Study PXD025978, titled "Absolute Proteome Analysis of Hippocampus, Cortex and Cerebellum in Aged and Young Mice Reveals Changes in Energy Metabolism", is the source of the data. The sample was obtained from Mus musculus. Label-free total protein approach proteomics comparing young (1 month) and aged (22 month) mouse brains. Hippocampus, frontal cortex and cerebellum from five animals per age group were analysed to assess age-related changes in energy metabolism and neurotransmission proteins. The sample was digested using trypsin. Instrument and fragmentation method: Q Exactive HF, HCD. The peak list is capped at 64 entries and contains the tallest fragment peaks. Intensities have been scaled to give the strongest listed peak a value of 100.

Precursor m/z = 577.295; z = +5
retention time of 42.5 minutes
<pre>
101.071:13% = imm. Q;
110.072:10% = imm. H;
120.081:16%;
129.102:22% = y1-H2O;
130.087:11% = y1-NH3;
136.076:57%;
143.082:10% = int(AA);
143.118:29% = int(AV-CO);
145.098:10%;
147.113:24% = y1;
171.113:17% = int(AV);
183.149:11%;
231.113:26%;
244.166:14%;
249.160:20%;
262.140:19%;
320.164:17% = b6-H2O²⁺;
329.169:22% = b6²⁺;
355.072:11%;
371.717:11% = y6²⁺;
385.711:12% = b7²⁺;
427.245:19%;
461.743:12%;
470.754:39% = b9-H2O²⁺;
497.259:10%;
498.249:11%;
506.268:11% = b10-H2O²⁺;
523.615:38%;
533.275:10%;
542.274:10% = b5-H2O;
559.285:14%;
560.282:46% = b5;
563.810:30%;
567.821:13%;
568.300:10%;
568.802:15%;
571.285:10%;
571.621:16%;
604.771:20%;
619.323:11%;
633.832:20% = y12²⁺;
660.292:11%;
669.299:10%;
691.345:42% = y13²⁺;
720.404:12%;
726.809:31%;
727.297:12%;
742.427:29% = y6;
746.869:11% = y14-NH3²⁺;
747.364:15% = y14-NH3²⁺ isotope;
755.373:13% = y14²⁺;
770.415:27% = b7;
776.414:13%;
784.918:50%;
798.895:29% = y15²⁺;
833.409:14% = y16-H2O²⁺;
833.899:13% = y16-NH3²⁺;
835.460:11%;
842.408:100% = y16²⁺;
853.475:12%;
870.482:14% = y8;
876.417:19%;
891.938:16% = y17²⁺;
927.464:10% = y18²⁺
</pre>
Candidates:
#1 SRSQTPLSTAAVSSQDTASHGAPLDRNK, 0.90
Mods: none
Calculated mass: 2881.4278 Da
Bond coverage: 13 of 27
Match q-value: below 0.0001
Protein's organism: Mus musculus
Precursor neutral mass: 2881.439 Da
Residues whose order the peaks leave open: S1-T5, S8-A10, T17-H20, G21-A22, P23-N27